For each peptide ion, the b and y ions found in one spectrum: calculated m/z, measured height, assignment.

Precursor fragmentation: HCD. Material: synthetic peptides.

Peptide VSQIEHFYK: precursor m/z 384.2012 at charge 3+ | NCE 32
(147.113 100) = y(1)+; (187.108 25) = b(2)+; (310.176 46) = y(2)+
(418.719 16) = y(6)++; (457.245 48) = y(3)+; (526.264 42) = y(8)++
(594.303 58) = y(4)+; (723.346 66) = y(5)+; (836.430 89) = y(6)+

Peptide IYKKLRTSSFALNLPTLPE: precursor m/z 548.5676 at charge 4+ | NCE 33
(148.060 27) = y(1)+; (245.113 100) = y(2)+; (277.155 4) = b(2)+
(358.197 6) = y(3)+; (432.587 1) = b(11)+++; (508.296 3) = b(13)+++
(539.324 5) = b(9)++; (545.991 1) = b(14)+++; (556.298 17) = y(5)+
(578.342 2) = b(15)+++; (612.859 9) = b(10)++; (648.377 57) = b(11)++
(669.382 4) = y(6)+; (693.393 3) = y(18)+++; (704.919 34) = b(12)++
(761.941 65) = b(13)++; (773.417 2) = y(14)++; (818.483 24) = b(14)++
(917.533 3) = b(16)++; (1295.747 2) = b(11)+; (1408.831 2) = b(12)+

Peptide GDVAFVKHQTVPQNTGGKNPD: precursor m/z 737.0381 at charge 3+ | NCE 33
(134.045 2) = y(1)+; (173.056 5) = b(2)+; (231.098 100) = y(2)+
(272.124 43) = b(3)+; (343.161 23) = b(4)+; (345.140 11) = y(3)+
(473.235 5) = y(4)+; (490.230 15) = b(5)+; (491.759 9) = b(9)++
(514.244 40) = y(10)++; (530.257 5) = y(5)+; (542.283 14) = b(10)++
(587.278 14) = y(6)+; (589.298 7) = b(6)+; (591.817 4) = b(11)++
(640.343 2) = b(12)++; (688.326 7) = y(7)+; (802.369 15) = y(8)+
(810.908 2) = y(15)++; (854.452 5) = b(8)+; (982.510 7) = b(9)+
(990.008 5) = b(19)++; (1027.480 44) = y(10)+; (1083.558 7) = b(10)+
(1182.627 27) = b(11)+

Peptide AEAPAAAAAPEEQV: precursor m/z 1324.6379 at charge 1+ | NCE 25
(246.145 1) = y(2)+; (272.124 1) = b(3)+; (369.177 1) = b(4)+
(375.187 3) = y(3)+; (440.214 3) = b(5)+; (504.230 1) = y(4)+
(511.251 9) = b(6)+; (582.288 14) = b(7)+; (601.283 100) = y(5)+
(653.325 37) = b(8)+; (672.320 34) = y(6)+; (724.362 75) = b(9)+
(743.357 9) = y(7)+; (814.394 6) = y(8)+; (821.415 2) = b(10)+
(885.431 5) = y(9)+; (950.458 3) = b(11)+; (1053.521 18) = y(11)+
(1079.500 7) = b(12)+; (1124.558 6) = y(12)+; (1207.559 8) = b(13)+

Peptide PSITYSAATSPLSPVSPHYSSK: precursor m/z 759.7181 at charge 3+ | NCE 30
(147.113 22) = y(1)+; (185.092 30) = b(2)+; (234.145 9) = y(2)+
(298.176 49) = b(3)+; (321.177 12) = y(3)+; (399.224 13) = b(4)+
(403.196 5) = y(7)++; (484.240 18) = y(4)+; (501.256 44) = y(9)++
(544.772 20) = y(10)++; (562.287 9) = b(5)+; (621.299 9) = y(5)+
(649.319 12) = b(6)+; (649.841 20) = y(12)++; (693.357 6) = y(13)++
(718.352 48) = y(6)+; (720.356 16) = b(7)+; (791.393 14) = b(8)+
(805.384 43) = y(7)+; (892.441 10) = b(9)+; (904.452 15) = y(8)+
(979.473 14) = b(10)+; (1001.505 100) = y(9)+; (1088.537 46) = y(10)+
(1090.547 17) = y(21)++; (1201.621 13) = y(11)+; (1298.674 24) = y(12)+
(1385.706 7) = y(13)+

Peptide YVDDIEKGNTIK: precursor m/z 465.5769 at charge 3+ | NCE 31
(147.113 35) = y(1)+; (260.197 10) = y(2)+; (263.139 15) = b(2)+
(330.706 4) = y(6)++; (361.245 5) = y(3)+; (378.166 2) = b(3)+
(395.227 6) = y(7)++; (451.769 26) = y(8)++; (475.287 4) = y(4)+
(493.193 6) = b(4)+; (509.282 31) = y(9)++; (532.309 46) = y(5)+
(566.796 100) = y(10)++; (616.330 64) = y(11)++; (660.404 42) = y(6)+
(789.446 55) = y(7)+; (902.531 10) = y(8)+; (1017.557 9) = y(9)+
(1132.584 6) = y(10)+

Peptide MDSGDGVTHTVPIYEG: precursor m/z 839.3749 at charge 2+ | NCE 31
(205.082 19) = y(2)+; (247.075 23) = b(2)+; (334.107 7) = b(3)+
(368.145 62) = y(3)+; (481.229 3) = y(4)+; (501.203 6) = b(10)++
(506.155 7) = b(5)+; (550.737 6) = b(11)++; (578.282 69) = y(5)+
(599.264 25) = b(12)++; (655.806 8) = b(13)++; (662.245 5) = b(7)+
(737.338 6) = b(14)++; (763.293 5) = b(8)+; (900.352 16) = b(9)+
(1001.399 36) = b(10)+; (1016.505 5) = y(9)+; (1100.468 100) = b(11)+
(1172.595 4) = y(11)+; (1197.521 7) = b(12)+; (1310.604 73) = b(13)+
(1431.675 4) = y(14)+; (1473.668 15) = b(14)+

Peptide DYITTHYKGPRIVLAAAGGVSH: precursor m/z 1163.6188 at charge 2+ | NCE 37
(156.077 100) = y(1)+; (243.109 73) = y(2)+; (279.098 34) = b(2)+
(392.182 11) = b(3)+; (456.220 14) = y(5)+; (527.257 10) = y(6)+
(598.294 6) = y(7)+; (731.336 11) = b(6)+; (829.457 7) = b(14)++
(894.399 6) = b(7)+; (900.494 7) = b(16)++; (993.034 7) = b(19)++
(1304.743 7) = y(14)+

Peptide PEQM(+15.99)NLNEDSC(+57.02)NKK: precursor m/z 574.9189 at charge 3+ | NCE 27
(147.113 26) = y(1)+; (227.103 30) = b(2)+; (318.660 43) = y(5)++
(440.695 24) = y(7)++; (497.717 30) = y(8)++; (554.259 71) = y(9)++
(616.240 100) = b(5)+; (636.313 33) = y(5)+; (729.324 41) = b(6)+
(748.827 61) = y(12)++; (751.340 57) = y(6)+; (813.348 59) = y(13)++
(880.383 65) = y(7)+; (994.426 57) = y(8)+

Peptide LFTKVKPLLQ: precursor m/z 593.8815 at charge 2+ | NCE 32
(147.076 100) = y(1)+; (260.160 53) = y(2)+; (261.160 72) = b(2)+
(362.207 18) = b(3)+; (373.245 2) = y(3)+; (407.763 2) = b(7)++
(413.281 14) = y(7)++; (463.805 50) = y(8)++; (464.305 24) = b(8)++
(470.297 79) = y(4)+; (490.302 10) = b(4)+; (520.847 6) = b(9)++
(537.340 50) = y(9)++; (589.371 34) = b(5)+; (598.392 45) = y(5)+
(697.461 57) = y(6)+; (717.466 8) = b(6)+; (814.519 6) = b(7)+
(825.556 35) = y(7)+; (926.603 68) = y(8)+; (927.603 60) = b(8)+
(1040.687 24) = b(9)+; (1073.672 5) = y(9)+

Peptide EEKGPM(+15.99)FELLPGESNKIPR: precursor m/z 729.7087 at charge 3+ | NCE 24
(175.119 18) = y(1)+; (272.172 18) = y(2)+; (482.708 8) = b(8)++
(499.275 100) = y(9)++; (539.250 14) = b(9)++; (555.817 6) = y(10)++
(595.792 10) = b(10)++; (872.459 11) = y(15)++; (900.490 7) = y(8)+
(900.969 27) = y(16)++; (958.477 6) = b(17)++; (964.408 7) = b(8)+
(997.543 73) = y(9)+; (1077.492 12) = b(9)+; (1190.576 9) = b(10)+

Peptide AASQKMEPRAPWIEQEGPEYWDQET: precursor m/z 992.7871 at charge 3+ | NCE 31
(120.066 57) = y(1)+; (143.081 36) = b(2)+; (230.114 40) = b(3)+
(249.108 38) = y(2)+; (309.157 7) = b(6)++; (358.172 30) = b(4)+
(377.167 49) = y(3)+; (486.267 26) = b(5)+; (492.194 20) = y(4)+
(500.256 28) = b(9)++; (535.774 21) = b(10)++; (584.301 9) = b(11)++
(617.308 55) = b(6)+; (677.340 43) = b(12)++; (678.273 20) = y(5)+
(733.882 58) = b(13)++; (746.350 81) = b(7)+; (798.404 66) = b(14)++
(841.336 9) = y(6)+; (862.433 49) = b(15)++; (926.954 51) = b(16)++
(955.465 49) = b(17)++; (999.504 14) = b(9)+; (1068.513 100) = b(19)++
(1070.541 29) = b(10)+; (1124.453 11) = y(9)+; (1150.044 56) = b(20)++
(1243.084 13) = b(21)++; (1466.757 17) = b(13)+